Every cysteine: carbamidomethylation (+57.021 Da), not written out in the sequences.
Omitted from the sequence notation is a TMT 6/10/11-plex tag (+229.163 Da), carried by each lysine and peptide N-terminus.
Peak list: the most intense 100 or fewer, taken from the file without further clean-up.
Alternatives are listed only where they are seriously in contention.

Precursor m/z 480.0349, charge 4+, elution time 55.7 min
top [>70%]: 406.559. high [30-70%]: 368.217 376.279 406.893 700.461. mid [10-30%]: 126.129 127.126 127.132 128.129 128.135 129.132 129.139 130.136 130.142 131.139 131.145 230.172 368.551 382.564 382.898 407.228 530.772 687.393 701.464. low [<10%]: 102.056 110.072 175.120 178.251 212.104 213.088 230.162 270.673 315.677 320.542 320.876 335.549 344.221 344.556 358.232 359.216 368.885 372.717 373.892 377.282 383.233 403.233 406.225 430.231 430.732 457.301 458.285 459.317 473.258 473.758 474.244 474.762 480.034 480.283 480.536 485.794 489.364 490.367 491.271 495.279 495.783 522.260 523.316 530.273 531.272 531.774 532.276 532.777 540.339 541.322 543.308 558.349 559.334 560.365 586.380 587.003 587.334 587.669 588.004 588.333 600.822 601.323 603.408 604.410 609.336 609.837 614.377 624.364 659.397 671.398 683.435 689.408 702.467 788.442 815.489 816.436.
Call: EDRKDDPNLK (prob. 0.99)
Molecular formula: C74[13C]12H144N19[15N]3O26; Mass error: +8.8 ppm; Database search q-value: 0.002; Taxon: Desulfitobacterium hafniense; Residues whose order the peaks leave open: K4-D5
Interpreted peaks: immonium E (102.056), tag reporter (126.129), tag reporter (127.126), tag reporter (127.132), tag reporter (128.129), tag reporter (128.135), tag reporter (129.132), tag reporter (129.139), tag reporter (130.136), tag reporter (130.142), tag reporter (131.139), tag reporter (131.145), internal-PN (212.104), internal-DP (213.088), tag ion (230.172), b3++ (315.677), b1 (359.216), b5+++ (368.217), b5+++ M+1 (368.551), b5+++ M+2 (368.885), y1 (376.279), y1 M+1 (377.282), b6+++ (406.559), b6+++ M+1 (406.893), b6+++ M+2 (407.228), b2 (474.244), precursor++++ (480.034), precursor++++ M+1 (480.283), precursor++++ M+2 (480.536), b4-NH3++ (485.794), y2 (489.364), y2 M+1 (490.367), b5-NH3++ (543.308), y3-NH3 (586.380), b6-NH3++ (600.822), b6-NH3++ M+1 (601.323), y3 (603.408), y3 M+1 (604.410), b6++ (609.336), b6++ M+1 (609.837), y4-NH3 (683.435), y4 (700.461), y4 M+1 (701.464), y4 M+2 (702.467), y5 (815.489)

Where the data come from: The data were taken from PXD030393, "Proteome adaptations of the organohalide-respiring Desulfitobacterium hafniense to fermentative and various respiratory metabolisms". Biological source: Desulfitobacterium hafniense DCB-2. Sample details: strain: DCB-2; material: cells; extract: OFF-Gel peptide fraction; fraction: 02. Digestion enzyme: trypsin. Acquired on Orbitrap Fusion Lumos with HCD.